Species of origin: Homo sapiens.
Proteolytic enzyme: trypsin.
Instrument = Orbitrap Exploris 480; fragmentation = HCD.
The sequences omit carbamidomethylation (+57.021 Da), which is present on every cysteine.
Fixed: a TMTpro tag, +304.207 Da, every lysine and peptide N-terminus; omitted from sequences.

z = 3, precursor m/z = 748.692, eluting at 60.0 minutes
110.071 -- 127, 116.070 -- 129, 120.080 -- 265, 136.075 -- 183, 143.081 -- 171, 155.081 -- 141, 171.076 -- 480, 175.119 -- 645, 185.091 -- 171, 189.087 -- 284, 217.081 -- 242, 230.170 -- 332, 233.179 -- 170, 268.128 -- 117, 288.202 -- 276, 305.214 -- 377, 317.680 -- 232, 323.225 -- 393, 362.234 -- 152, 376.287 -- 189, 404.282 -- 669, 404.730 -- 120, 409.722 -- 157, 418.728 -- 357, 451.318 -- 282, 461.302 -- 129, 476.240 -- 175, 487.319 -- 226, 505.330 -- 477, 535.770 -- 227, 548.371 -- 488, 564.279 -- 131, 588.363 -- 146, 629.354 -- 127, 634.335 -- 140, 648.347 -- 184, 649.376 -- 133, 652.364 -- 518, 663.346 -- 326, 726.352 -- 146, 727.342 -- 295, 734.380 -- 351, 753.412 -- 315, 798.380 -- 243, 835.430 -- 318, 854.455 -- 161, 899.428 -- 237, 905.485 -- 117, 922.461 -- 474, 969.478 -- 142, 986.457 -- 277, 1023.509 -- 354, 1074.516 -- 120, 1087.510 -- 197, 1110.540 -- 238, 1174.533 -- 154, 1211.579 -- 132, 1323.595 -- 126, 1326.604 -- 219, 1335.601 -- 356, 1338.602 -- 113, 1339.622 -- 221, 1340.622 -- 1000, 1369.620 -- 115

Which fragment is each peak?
{"175.119": "y(1)+ +R", "288.202": "y(2)+ +L", "564.279": "y(4)+ +M(ox)E", "727.342": "y(5)+ +Y", "798.380": "y(6)+ +A", "899.428": "y(7)+ +T", "986.457": "y(8)+ +S", "1087.510": "y(9)+ +T", "1174.533": "y(10)+ +S", "404.282": "b(1)+ +V", "505.330": "b(2)+ +T", "652.364": "b(3)+ +M(ox)", "753.412": "b(4)+ +T", "854.455": "b(5)+ +T", "969.478": "b(6)+ +D", "663.346": "y(5)-CH4SO+", "734.380": "y(6)-CH4SO+", "835.430": "y(7)-CH4SO+", "922.461": "y(8)-CH4SO+", "1023.509": "y(9)-CH4SO+", "1110.540": "y(10)-CH4SO+", "1211.579": "y(11)-CH4SO+", "487.319": "b(2)-H2O+", "588.363": "b(3)-CH4SO+", "905.485": "b(6)-CH4SO+", "376.287": "a(1)+", "136.075": "Imm-Y", "305.214": "intact tag"}

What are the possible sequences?
VTM(ox)TTDTSTSTAYM(ox)ELR - 99%